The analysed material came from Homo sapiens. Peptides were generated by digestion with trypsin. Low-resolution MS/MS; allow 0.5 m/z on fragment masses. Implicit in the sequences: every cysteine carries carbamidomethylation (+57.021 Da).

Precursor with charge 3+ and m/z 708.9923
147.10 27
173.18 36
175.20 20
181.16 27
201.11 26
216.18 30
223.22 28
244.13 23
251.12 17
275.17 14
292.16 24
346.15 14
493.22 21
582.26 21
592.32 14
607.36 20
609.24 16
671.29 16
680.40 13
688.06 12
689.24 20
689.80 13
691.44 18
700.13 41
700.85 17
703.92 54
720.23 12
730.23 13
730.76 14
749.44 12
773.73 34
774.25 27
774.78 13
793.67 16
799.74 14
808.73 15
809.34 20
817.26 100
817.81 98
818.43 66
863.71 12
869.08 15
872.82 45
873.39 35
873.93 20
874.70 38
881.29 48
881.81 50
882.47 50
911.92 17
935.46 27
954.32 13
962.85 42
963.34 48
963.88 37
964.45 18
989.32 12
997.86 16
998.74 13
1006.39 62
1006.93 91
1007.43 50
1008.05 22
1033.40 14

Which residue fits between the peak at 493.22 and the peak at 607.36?
The gap amounts to 114.14; the matching residue is asparagine (N) at residue mass 114.04.

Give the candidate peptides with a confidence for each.
* ISYQSSSTEERHLNCGEK | 0.99

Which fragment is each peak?
147.10  y(1)
173.18  a(2)
201.11  b(2)
346.15  b(3)-H2O
493.22  y(4)
607.36  y(5)
720.23  y(6)
730.76  y(12)++
773.73  y(13)++
817.81  y(14)++
881.81  y(15)++
963.34  y(16)++
1006.93  y(17)++

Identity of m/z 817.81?
The peak at m/z 817.81 comes from y(14)++, that is, the last 14 residues (SSSTEERHLNCGEK), charge 2+.

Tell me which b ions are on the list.
b2.

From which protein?
Semenogelin-2 (SEMG2, Q02383), residues 346 to 363.

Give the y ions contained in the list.
y1, y4, y5, y6, y12, y13, y14, y15, y16 and y17.